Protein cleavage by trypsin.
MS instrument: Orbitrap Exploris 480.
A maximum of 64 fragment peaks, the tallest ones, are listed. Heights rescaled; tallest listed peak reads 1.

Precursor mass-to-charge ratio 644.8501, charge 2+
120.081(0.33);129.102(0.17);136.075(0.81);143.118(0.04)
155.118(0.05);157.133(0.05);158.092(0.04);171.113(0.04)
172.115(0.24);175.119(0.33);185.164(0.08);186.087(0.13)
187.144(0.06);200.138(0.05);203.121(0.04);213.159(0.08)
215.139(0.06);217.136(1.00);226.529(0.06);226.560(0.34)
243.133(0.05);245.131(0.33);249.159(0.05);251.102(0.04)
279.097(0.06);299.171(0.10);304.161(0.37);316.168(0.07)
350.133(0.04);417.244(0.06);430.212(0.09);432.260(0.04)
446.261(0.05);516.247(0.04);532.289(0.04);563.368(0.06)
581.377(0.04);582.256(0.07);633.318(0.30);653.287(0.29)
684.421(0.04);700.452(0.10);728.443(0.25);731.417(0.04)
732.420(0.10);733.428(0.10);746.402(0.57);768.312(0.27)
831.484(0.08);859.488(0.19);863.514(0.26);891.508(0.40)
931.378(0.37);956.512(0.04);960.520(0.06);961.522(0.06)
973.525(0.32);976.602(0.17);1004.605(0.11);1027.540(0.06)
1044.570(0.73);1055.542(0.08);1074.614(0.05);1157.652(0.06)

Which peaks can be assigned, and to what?
175.119  y1 +R
304.161  y2 +E
417.244  y3 +I
633.318  y5 +SE
746.402  y6 +L
859.488  y7 +I
973.525  y8 +N
1044.570  y9 +A
1157.652  y10 +I
245.131  b2 +MI
316.168  b3 +A
430.212  b4 +N
158.092  y1-NH3
956.512  y8-NH3
1027.540  y9-NH3
217.136  a2
186.087  internal AN
215.139  internal EI-CO
243.133  internal EI
299.171  internal IAN

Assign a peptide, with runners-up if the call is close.
* MIANILSEIER: 99%
Likely co-fragmented peptide: LRLPTFYIYDAYDER [z=3] - b5 581.377, y5 653.287, b6 728.443, y6 768.312, b7 891.508, y7 931.378